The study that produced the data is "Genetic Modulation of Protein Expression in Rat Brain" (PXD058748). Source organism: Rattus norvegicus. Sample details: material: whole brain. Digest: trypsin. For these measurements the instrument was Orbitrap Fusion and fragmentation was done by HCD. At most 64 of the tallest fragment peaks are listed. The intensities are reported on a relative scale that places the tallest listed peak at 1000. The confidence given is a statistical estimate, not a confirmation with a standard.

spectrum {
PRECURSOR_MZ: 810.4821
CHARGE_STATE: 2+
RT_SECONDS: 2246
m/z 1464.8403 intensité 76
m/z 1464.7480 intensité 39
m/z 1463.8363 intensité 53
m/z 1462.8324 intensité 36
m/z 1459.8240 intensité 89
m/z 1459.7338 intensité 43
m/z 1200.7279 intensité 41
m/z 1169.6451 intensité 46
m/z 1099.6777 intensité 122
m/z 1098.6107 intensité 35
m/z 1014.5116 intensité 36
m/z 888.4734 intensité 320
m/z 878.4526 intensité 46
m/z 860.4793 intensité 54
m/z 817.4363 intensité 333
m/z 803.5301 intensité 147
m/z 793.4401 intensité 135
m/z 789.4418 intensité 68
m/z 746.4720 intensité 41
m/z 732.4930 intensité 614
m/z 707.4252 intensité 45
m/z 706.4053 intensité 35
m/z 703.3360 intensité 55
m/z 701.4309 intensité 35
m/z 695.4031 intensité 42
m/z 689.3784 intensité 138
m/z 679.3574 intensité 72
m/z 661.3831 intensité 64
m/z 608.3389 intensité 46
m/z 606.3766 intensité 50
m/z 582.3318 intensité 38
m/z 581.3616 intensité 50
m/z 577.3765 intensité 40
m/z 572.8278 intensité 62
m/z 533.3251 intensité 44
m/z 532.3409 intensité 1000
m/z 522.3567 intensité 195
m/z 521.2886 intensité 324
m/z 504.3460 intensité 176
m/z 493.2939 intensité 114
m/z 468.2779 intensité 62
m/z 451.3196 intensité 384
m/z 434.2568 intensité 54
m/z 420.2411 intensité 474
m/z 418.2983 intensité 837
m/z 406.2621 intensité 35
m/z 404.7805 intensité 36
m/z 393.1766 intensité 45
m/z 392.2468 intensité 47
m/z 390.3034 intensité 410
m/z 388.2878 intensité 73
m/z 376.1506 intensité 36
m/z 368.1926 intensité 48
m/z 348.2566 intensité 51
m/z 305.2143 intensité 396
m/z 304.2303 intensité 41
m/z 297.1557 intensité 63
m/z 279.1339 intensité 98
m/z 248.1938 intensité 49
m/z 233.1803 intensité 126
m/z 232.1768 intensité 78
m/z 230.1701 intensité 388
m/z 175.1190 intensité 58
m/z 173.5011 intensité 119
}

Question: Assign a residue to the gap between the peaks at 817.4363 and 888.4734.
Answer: The match is alanine (A): gap 71.0371, residue mass 71.0371.

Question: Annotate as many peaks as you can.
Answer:
y1 +K[+304.2071]	451.32
y2 +A	522.36
y4 +PL	732.49
y5 +A	803.53
y8 +PAQ	1099.68
y9 +T	1200.73
b1 +[+304.2071]-D	420.24
b2 +T	521.29
b4 +PA	689.38
b5 +Q	817.44
b6 +A	888.47
b8 +PL	1098.61
b9 +A	1169.65
y2-H2O	504.35
a1	392.25
a2	493.29
a4	661.38
a5	789.44
a6	860.48
int PAQ	297.16
int PAQA	368.19
intact tag	305.21

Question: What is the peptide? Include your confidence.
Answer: [+304.2071]-DTPAQAPLAK[+304.2071]
Confidence: very high, 99%

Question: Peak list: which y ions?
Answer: y1, y2, y4, y5, y8 and y9.

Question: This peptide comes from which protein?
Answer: Coiled-coil and C2 domain-containing protein 1B (Cc2d1b, Q5FVK6), residues 487 to 496.